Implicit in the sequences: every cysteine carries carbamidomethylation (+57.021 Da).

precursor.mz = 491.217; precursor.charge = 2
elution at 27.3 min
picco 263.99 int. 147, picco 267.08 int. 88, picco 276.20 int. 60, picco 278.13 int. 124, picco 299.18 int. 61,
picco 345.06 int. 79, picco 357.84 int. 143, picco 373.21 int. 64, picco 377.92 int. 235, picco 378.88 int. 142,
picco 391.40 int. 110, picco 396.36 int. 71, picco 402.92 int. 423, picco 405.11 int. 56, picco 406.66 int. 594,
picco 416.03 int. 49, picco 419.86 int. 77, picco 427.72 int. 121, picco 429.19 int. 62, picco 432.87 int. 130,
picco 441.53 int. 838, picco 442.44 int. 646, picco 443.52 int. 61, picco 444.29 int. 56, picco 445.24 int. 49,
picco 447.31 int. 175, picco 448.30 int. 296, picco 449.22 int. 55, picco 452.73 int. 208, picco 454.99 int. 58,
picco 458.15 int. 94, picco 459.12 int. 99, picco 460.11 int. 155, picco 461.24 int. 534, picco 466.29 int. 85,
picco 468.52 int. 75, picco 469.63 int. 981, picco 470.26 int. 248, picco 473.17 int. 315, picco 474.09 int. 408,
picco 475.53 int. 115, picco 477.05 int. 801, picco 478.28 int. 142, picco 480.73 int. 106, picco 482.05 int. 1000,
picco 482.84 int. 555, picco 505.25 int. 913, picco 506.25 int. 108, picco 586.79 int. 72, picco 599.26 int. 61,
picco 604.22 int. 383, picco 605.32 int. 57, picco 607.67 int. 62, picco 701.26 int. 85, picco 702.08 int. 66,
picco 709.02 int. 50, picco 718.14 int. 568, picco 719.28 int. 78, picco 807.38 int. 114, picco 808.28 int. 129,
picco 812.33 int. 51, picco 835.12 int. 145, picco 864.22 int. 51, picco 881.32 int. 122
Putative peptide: (carb)-GYNVNDEK
Confidence: likely, 80%
Close rivals: something else [long shot, 20%]
Neutral mass: 980.419 Da
Assigned peaks: 276.20 y2; 505.25 y4; 604.22 y5; 718.14 y6; 881.32 y7; 441.53 y7²⁺; 263.99 b2; 377.92 b3; 477.05 b4; 835.12 b7; 701.26 y6-NH3; 864.22 y7-NH3; 459.12 b4-H2O; 460.11 b4-NH3; 482.05 parent-H2O²⁺; 506.25 y4+i; 605.32 y5+i; 719.28 y6+i

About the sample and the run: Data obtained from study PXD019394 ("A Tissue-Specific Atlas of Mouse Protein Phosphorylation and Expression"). Species: Mus musculus. Sample conditions: run type: fraction series; material: testis; extract: phosphopeptides, SCX-IMAC enrichment; fraction: 4. enzyme=trypsin. Acquisition: CID on LTQ Orbitrap. Fragments were measured at unit resolution, so match them within 0.5 m/z.